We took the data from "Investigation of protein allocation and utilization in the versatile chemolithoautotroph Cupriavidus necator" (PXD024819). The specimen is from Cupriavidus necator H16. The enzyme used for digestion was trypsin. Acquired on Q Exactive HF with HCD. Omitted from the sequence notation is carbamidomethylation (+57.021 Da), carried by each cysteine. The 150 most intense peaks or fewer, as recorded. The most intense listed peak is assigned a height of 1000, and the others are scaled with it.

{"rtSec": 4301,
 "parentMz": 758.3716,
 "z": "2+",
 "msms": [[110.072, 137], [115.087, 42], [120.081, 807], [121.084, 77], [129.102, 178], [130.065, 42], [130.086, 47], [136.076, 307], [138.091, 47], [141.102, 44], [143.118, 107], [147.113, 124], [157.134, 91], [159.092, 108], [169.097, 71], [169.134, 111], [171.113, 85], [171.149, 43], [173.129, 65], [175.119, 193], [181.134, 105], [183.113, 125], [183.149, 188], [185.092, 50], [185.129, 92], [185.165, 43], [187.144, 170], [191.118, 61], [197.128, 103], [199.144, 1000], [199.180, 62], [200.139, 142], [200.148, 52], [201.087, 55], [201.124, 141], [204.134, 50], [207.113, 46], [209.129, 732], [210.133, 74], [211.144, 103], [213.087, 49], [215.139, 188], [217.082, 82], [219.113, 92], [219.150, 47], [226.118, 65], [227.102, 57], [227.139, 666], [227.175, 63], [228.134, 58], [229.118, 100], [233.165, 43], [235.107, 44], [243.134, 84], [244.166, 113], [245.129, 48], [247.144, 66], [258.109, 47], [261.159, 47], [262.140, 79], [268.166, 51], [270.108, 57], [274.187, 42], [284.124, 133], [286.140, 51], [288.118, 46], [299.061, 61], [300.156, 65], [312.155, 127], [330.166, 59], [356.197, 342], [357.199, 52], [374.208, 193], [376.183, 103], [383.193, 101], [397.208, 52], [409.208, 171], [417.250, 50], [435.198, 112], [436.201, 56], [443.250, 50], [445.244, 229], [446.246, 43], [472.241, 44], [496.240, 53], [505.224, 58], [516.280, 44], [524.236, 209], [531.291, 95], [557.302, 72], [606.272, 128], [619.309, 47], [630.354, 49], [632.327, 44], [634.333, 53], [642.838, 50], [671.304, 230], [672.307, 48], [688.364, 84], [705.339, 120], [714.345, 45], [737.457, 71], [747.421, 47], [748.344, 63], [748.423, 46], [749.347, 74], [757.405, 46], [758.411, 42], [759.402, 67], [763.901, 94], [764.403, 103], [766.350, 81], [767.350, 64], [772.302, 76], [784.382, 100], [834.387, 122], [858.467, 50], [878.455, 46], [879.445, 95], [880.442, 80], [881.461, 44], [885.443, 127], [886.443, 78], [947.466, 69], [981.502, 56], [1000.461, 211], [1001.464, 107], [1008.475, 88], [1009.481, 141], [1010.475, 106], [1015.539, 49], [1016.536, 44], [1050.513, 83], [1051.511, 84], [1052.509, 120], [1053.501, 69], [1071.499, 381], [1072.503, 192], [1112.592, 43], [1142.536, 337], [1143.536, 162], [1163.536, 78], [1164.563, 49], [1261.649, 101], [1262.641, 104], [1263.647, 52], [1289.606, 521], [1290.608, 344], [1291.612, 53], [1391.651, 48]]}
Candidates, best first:
1) (+26)-VTFAADTLFDFDK | 85%
Theoretical neutral mass: 1514.7293 Da | Bond coverage: 11 of 12 | From protein: OmpA family protein (H16_A0788, Q0KDI6) | Residues: 94-106 | Organism: Cupriavidus necator | Observed mass: 1514.729 Da
Ion assignments:
ion	m/z
imm F	120.081
imm F M+1	121.084
y1-H2O	129.102
y1-NH3	130.086
y1	147.113
int(TL-CO)	187.144
int(FA-CO)	191.118
int(TL-H2O)	197.128
a2	199.144
a2 M+1	200.148
b2-H2O	209.129
b2-H2O M+1	210.133
int(TL)	215.139
int(DT)	217.082
int(FA)	219.113
b2	227.139
int(LF-CO)	233.165
int(AAD)	258.109
int(LF)	261.159
y2	262.140
int(ADT-H2O)	270.108
int(ADT)	288.118
int(DTL-H2O)	312.155
int(DTL)	330.166
b3-H2O	356.197
b3-H2O M+1	357.199
b3	374.208
y3	409.208
a4	417.250
b4	445.244
b4 M+1	446.246
b5	516.280
y4	524.236
y5	671.304
y5 M+1	672.307
b7-H2O	714.345
y6	784.382
y7	885.443
y7 M+1	886.443
y8	1000.461
y8 M+1	1001.464
y9	1071.499
y9 M+1	1072.503
y10	1142.536
y10 M+1	1143.536
y11	1289.606
y11 M+1	1290.608
y11 M+2	1291.612